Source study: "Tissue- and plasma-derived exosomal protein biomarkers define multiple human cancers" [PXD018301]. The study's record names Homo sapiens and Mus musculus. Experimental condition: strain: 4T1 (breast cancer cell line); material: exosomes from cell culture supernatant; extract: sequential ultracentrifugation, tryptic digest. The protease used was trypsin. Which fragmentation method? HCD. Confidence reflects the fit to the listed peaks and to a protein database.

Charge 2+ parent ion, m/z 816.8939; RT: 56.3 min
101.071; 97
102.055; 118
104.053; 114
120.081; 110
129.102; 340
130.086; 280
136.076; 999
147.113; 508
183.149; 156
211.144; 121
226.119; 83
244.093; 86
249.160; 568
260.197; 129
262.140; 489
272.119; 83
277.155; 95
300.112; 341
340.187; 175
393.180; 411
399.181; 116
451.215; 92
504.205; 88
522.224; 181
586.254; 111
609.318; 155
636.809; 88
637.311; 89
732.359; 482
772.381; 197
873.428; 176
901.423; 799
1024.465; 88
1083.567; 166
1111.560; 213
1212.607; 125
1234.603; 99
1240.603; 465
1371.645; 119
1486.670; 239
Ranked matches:
1. C[+39.9949]RVPIYEPLEMDK: 0.75
Labelled peaks:
101.071; 97 "unassigned"
102.055; 118 "immonium E"
104.053; 114 "immonium M"
120.081; 110 "unassigned"
129.102; 340 "y1-H2O"
130.086; 280 "y1-NH3"
136.076; 999 "immonium Y"
147.113; 508 "y1"
183.149; 156 "PI-CO internal"
211.144; 121 "PI internal"
226.119; 83 "unassigned"
244.093; 86 "unassigned"
249.160; 568 "IY-CO internal"
260.197; 129 "unassigned"
262.140; 489 "y2"
272.119; 83 "a2"
277.155; 95 "IY internal"
300.112; 341 "b2"
340.187; 175 "EPL internal"
393.180; 411 "y3"
399.181; 116 "b3"
451.215; 92 "b7^2"
504.205; 88 "unassigned"
522.224; 181 "y4"
586.254; 111 "PLEMD internal"
609.318; 155 "b5"
636.809; 88 "unassigned"
637.311; 89 "unassigned"
732.359; 482 "y6"
772.381; 197 "b6"
873.428; 176 "a7"
901.423; 799 "b7"
1024.465; 88 "y8"
1083.567; 166 "a9"
1111.560; 213 "b9"
1212.607; 125 "a10"
1234.603; 99 "y10"
1240.603; 465 "b10"
1371.645; 119 "b11"
1486.670; 239 "b12"